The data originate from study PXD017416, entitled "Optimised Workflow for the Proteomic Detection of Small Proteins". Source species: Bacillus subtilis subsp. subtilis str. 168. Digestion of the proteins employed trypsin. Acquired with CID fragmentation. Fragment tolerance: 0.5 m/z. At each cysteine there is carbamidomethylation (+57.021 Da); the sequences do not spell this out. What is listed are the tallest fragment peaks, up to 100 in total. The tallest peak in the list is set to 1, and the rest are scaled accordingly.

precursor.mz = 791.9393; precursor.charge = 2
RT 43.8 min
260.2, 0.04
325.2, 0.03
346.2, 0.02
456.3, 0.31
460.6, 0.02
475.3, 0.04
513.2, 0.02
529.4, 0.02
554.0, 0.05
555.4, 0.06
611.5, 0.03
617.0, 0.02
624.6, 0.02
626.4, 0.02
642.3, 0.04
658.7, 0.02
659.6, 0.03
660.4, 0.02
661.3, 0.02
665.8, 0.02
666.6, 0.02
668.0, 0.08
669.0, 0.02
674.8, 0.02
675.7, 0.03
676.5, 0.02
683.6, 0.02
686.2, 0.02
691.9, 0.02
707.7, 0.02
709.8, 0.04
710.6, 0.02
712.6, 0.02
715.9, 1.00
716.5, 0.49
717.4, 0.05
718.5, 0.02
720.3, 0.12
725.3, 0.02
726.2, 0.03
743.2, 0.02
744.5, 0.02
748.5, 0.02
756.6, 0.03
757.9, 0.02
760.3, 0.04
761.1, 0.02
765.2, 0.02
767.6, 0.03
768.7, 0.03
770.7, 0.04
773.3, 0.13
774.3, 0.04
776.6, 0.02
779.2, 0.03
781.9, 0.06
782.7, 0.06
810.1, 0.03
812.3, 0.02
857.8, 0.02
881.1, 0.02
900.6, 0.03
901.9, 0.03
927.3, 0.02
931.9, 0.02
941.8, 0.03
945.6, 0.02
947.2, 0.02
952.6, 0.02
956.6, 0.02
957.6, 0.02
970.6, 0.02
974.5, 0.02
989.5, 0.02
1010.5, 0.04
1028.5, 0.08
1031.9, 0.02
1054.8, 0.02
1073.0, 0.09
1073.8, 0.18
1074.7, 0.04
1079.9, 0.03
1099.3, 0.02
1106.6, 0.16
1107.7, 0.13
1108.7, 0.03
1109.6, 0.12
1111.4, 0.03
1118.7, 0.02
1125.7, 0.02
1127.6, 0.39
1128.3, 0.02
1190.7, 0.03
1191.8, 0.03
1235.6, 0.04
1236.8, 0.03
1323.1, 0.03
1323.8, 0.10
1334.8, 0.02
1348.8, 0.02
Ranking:
- TVEQAIEEGAVPVKL: 0.99
Elemental formula: C70H119N17O24
Monoisotopic mass: 1581.8614 Da
Intensity explained: 23%
Cleavages seen: 7 of 14
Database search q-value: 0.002
From protein: Benzaldehyde dehydrogenase YfmT (yfmT, O06478)
Protein positions: 341-355
Species: Bacillus subtilis
Observed mass: 1581.864 Da
Peak identities: 260.2 y2, 456.3 y4, 555.4 y5, 642.3 b6, 691.9 y13^2+, 1010.5 b10-H2O, 1028.5 b10, 1054.8 y10, 1109.6 b11-H2O, 1125.7 y11, 1127.6 b11, 1235.6 y12-H2O, 1323.8 b13